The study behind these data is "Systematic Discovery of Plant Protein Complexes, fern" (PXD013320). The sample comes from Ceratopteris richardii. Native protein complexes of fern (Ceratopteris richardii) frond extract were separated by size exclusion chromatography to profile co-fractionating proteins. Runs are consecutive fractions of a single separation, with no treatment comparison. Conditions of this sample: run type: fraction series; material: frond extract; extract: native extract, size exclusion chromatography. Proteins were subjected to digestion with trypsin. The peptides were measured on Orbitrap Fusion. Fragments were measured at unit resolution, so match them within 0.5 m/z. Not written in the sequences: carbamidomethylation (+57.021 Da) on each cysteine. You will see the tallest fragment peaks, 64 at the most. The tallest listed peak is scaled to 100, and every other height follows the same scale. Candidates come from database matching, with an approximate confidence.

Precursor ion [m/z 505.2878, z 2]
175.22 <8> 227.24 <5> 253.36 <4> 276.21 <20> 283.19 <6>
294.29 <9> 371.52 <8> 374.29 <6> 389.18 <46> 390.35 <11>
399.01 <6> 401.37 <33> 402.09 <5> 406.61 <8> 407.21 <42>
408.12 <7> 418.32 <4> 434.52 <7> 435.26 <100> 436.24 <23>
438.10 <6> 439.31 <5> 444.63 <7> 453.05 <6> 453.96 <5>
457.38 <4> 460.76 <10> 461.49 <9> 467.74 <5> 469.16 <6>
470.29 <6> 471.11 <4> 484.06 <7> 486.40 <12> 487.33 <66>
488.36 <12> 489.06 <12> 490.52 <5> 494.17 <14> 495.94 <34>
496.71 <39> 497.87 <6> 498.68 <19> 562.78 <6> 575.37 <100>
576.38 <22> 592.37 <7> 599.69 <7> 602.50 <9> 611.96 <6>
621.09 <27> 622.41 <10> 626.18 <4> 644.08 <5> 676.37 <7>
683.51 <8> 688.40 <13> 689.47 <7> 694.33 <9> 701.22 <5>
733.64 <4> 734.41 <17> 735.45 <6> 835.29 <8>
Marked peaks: y1 at 175.22, y2 at 276.21, y3 at 389.18, y5 at 575.37, y6 at 688.40, y7++ at 401.37, b4 at 435.26, b7 at 734.41, b4-NH3 at 418.32, a3 at 294.29, precursor-H2O++ at 496.71, y3 iso1 at 390.35, b4 iso1 at 436.24, y5 iso1 at 576.38, y6 iso1 at 689.47, b7 iso1 at 735.45
Likeliest peptide: [-17.0265]-QPLLADLTR
Match probability: 99%
PTMs: cyclisation to pyroglutamate on the N-terminus
Formula: C45H76N12O14
Bonds covered: 6 of 8
Protein's organism: Ceratopteris richardii
Order not shown by the fragments: Q1-P2, A5-D6